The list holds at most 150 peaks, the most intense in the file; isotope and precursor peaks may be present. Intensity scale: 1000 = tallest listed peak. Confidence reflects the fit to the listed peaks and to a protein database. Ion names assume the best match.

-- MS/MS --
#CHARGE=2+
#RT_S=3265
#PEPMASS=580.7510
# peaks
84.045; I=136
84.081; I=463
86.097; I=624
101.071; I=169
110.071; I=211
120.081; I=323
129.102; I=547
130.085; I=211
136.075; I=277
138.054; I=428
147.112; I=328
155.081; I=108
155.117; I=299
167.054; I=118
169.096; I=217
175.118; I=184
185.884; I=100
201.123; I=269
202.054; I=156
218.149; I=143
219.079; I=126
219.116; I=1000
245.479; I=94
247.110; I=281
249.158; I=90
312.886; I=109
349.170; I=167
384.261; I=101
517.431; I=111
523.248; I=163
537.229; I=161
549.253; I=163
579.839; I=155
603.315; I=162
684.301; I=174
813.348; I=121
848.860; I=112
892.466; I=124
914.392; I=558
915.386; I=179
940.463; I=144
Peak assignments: 84.05 E-H2O immonium; 84.08 K-NH3 immonium; 120.08 F immonium; 129.10 y1-H2O; 130.09 y1-NH3; 147.11 y1; 219.12 a2; 247.11 b2; 349.17 y3; 537.23 y5; 684.30 y6; 813.35 y7; 914.39 y8
Peptide: M(+15.99)VTEFGMSDK
Confidence: 99%
Modifications: oxidation on M1
Mass error: -1.3 ppm
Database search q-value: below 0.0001
Taxon: Bacillus atrophaeus
Precursor neutral mass: 1159.487 Da
Order not fixed by the main ion series: M1-V2, G6-M7, S8-D9

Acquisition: The sample under study is from Bacillus atrophaeus ATCC 9372. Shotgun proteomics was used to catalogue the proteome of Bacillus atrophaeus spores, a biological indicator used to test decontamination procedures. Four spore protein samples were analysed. Recorded for this sample: strain: ATCC 9372; material: spores; extract: SDS-PAGE single band, trypsin digest. Peptides were produced with trypsin as the protease. Acquisition instrument: Q Exactive HF.